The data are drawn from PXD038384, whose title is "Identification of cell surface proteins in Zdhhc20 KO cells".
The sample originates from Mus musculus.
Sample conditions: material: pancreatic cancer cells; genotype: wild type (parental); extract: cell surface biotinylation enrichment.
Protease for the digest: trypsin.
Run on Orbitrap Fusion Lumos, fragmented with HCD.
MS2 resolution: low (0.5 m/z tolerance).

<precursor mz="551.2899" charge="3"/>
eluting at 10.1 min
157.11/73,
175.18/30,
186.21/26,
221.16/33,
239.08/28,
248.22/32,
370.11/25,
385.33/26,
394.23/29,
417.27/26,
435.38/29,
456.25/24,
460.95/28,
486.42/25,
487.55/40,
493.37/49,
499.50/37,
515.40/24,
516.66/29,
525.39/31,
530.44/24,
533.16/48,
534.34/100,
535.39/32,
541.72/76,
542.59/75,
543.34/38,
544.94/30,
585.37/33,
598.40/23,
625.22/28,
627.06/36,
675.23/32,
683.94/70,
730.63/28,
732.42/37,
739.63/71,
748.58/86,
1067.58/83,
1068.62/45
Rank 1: GVENGKPTHFTVHTK
ID confidence: almost certain
Not ruled out: -
Molecular formula: C73H114N22O22 | Precursor mass error: +0.0 ppm | Matched intensity: 46% | Cleavages seen: 8 of 14 | Protein's organism: Mus musculus | Order taken from the database: G1-V2, K6-T8, F10-V12, T14-K15
Labelled peaks: {"b2": 157.11, "y2": 248.22, "y3": 385.33, "y7++": 435.38, "y12+++": 456.25, "b9++": 460.95, "y13+++": 499.50, "b10-H2O++ or y9-H2O++": 525.39, "y9++ or b10++": 534.34, "y5 or b6": 585.37, "y10++": 598.40, "y11++": 627.06, "y12++": 683.94, "y6": 732.42, "y13++": 748.58, "y9 or b10": 1067.58}